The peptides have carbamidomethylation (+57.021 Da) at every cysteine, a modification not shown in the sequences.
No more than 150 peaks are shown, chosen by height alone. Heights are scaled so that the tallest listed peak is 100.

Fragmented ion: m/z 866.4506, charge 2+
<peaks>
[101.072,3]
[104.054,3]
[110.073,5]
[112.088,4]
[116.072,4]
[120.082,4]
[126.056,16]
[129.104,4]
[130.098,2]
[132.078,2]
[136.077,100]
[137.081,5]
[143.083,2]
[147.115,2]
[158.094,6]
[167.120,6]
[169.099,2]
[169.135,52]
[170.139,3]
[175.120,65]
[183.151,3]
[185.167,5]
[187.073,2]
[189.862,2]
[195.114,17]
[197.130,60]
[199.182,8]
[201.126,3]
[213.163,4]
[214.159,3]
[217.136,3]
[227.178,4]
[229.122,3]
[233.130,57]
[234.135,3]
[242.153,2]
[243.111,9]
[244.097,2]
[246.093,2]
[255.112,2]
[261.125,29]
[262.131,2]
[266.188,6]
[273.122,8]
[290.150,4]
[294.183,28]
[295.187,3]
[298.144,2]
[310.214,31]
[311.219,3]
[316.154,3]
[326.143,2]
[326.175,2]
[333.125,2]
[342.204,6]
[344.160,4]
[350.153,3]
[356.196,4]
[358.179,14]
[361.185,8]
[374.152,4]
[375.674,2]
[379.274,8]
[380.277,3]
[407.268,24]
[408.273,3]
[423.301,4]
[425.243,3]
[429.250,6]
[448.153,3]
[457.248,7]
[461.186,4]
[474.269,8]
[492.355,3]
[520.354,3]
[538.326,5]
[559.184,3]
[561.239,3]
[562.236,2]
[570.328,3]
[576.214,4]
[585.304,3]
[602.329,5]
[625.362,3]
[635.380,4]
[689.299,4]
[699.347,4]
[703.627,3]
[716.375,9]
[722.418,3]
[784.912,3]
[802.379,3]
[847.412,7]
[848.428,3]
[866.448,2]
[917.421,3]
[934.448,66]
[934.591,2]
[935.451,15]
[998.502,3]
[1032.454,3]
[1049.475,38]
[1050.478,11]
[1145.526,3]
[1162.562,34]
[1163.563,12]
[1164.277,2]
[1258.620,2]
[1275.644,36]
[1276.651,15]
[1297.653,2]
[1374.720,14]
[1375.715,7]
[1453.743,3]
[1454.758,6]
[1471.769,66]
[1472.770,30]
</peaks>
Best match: YPPVLIDSMNQLADR (99%)
Modifications: none
Error: +11.8 ppm
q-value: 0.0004
Neutral mass: 1730.887 Da
Assigned peaks: 136.077 (imm(Y)) | 934.448 (y8) | 1471.769 (y13) | 175.120 (y1) | 197.130 (int(PV)) | 233.130 (a2) | 169.135 (int(PV-CO)) | 1049.475 (y9) | 1275.644 (y11) | 1162.562 (y10) | 310.214 (int(PVL)) | 1472.770 (y13 iso1) | 261.125 (b2) | 294.183 (int(PPV)) | 407.268 (int(PPVL)) | 195.114 (int(PP)) | 1276.651 (y11 iso1) | 935.451 (y8 iso1) | 358.179 (b3) | 1374.720 (y12) | 1163.563 (y10 iso1) | 1050.478 (y9 iso1) | 716.375 (y6) | 243.111 (int(NQ)) | 361.185 (y3) | 474.269 (y4) | 273.122 (y2-NH3) | 199.182 (int(LI-CO)) | 1375.715 (y12 iso1) | 847.412 (y7) | 457.248 (b4) | 167.120 (int(PP-CO)) | 429.250 (a4) | 342.204 (int(LID)) | 158.094 (y1-NH3) | 185.167 (int(VL-CO)) | 538.326 (int(PVLID)) | 602.329 (y5) | 137.081 (imm(Y) iso1) | 290.150 (y2) | 356.196 (int(NQL)) | 423.301 (int(PVLI)) | 213.163 (int(VL)) | 374.152 (int(MNQ)) | 344.160 (y3-NH3) | 461.186 (int(SMNQ)) | 635.380 (int(PPVLID)) | 227.178 (int(LI)) | 699.347 (y6-NH3) | 112.088 (imm(R-NH3)) | 1032.454 (y9-NH3) | 101.072 (imm(Q)) | 201.126 (int(ID-CO)) | 311.219 (int(PVL) iso1) | 784.912 (y14++) | 214.159 (int(QL-CO)) | 520.354 (int(PPVLI)) | 229.122 (int(ID)) | 585.304 (y5-NH3) | 570.328 (b5) | 170.139 (int(PV-CO) iso1) | 448.153 (int(DSMN)) | 295.187 (int(PPV) iso1) | 998.502 (b9-H2O) | 917.421 (y8-NH3) | 234.135 (a2 iso1) | 1145.526 (y10-NH3) | 408.273 (int(PPVL) iso1) | 104.054 (imm(M)) | 625.362 (int(PVLIDS)) | 316.154 (int(IDS)) | 242.153 (int(QL)) | 262.131 (b2 iso1) | 1258.620 (b11) | 866.448 (precursor++) | 246.093 (int(MN)) | 333.125 (int(SMN)) | 187.073 (int(AD)) | 298.144 (int(IDS-H2O))

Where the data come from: The study covers Rattus norvegicus and Clonorchis sinensis. Experimental condition: time: adult stage. Peptides were generated by digestion with trypsin. MS/MS acquired on LTQ Orbitrap Elite.